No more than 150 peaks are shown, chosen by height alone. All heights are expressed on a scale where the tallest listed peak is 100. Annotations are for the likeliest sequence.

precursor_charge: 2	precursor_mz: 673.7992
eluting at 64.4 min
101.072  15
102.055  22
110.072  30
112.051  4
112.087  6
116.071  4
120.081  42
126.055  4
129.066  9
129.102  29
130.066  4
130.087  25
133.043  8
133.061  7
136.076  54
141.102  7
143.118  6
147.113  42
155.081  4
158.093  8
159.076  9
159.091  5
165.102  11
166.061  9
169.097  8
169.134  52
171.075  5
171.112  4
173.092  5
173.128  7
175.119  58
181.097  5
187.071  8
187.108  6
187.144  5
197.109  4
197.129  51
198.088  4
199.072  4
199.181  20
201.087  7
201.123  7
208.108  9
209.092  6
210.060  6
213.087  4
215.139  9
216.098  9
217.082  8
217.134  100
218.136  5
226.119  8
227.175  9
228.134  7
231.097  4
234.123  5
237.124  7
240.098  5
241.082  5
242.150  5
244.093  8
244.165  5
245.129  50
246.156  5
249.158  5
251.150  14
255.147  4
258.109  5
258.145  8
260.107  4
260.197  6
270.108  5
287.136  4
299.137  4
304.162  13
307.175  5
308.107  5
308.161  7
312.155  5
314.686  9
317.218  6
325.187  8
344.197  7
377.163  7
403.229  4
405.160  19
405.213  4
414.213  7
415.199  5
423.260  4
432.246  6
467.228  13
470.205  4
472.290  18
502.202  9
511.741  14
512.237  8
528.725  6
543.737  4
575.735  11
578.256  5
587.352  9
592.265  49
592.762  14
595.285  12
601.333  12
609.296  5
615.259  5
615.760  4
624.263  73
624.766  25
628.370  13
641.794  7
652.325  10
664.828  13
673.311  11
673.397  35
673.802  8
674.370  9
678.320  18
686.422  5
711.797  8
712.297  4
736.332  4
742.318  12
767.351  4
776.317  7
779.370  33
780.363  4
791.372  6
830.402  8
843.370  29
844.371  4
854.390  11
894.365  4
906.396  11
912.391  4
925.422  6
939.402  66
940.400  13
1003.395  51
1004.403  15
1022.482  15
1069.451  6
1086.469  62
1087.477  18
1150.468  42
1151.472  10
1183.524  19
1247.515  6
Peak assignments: 175.119 y(1), 304.162 y(2), 467.228 y(3), 595.285 y(4), 742.318 y(5), 843.370 y(6), 1003.395 y(7), 502.202 y(7)^2, 1150.468 y(8), 575.735 y(8)^2, 1247.515 y(9), 624.263 y(9)^2, 197.129 b(2), 344.197 b(3), 158.093 y(1)-17, 287.136 y(2)-17, 578.256 y(4)-17, 678.320 y(5)-64, 779.370 y(6)-64, 939.402 y(7)-64, 470.205 y(7)-64^2, 1086.469 y(8)-64, 543.737 y(8)-64^2, 1183.524 y(9)-64, 592.265 y(9)-64^2, 615.259 y(9)-18^2, 169.134 a(2), 641.794 precursor-64^2, 673.802 precursor^2, 405.160 int. PFC[+57.0215], 101.072 immonium Q, 102.055 immonium E, 112.087 immonium R-17, 120.081 immonium F, 133.043 immonium C(cam), 136.076 immonium Y, 592.762 y(9)-64^2 13C, 615.760 y(9)-18^2 13C, 624.766 y(9)^2 13C, 844.371 y(6) 13C, 940.400 y(7)-64 13C, 1004.403 y(7) 13C, 1087.477 y(8)-64 13C, 1151.472 y(8) 13C
Top hit: VPFC[+57.0215]TM[+15.9949]QYER (0.99)
Elemental formula: C58H87N15O18S2
Explained intensity: 50%
Bonds covered: 9 of 9
Protein match: carnitine O-palmitoyltransferase (cpt-1, Q9U2F2)
Residues: 303-312
Order not fixed by the main ion series: none

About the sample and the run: Species listed for the study: Caenorhabditis elegans and Homo sapiens. Protein cleavage by trypsin. Instrument = Q Exactive HF; fragmentation = HCD.